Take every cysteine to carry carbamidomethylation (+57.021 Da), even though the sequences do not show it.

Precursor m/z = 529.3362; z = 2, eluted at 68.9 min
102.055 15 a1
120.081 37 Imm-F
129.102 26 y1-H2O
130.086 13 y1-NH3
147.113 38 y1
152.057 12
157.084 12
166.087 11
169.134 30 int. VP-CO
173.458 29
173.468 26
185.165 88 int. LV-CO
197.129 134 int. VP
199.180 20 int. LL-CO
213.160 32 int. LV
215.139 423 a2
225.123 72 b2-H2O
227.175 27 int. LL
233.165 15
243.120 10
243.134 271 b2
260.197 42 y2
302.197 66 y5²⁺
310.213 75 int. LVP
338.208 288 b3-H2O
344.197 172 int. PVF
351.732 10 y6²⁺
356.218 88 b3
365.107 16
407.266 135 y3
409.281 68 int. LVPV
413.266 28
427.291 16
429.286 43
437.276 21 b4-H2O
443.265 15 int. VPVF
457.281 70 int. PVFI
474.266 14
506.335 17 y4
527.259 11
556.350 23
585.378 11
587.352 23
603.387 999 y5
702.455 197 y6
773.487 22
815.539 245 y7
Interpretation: ELLVPVFIK [99%]
Modified residues: none
Formula: C53H88N10O12
Precursor error: -0.4 ppm

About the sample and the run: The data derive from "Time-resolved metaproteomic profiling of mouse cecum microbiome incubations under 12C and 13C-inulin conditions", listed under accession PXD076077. Protein cleavage by trypsin. Acquisition details: instrument Orbitrap Fusion, fragmentation HCD.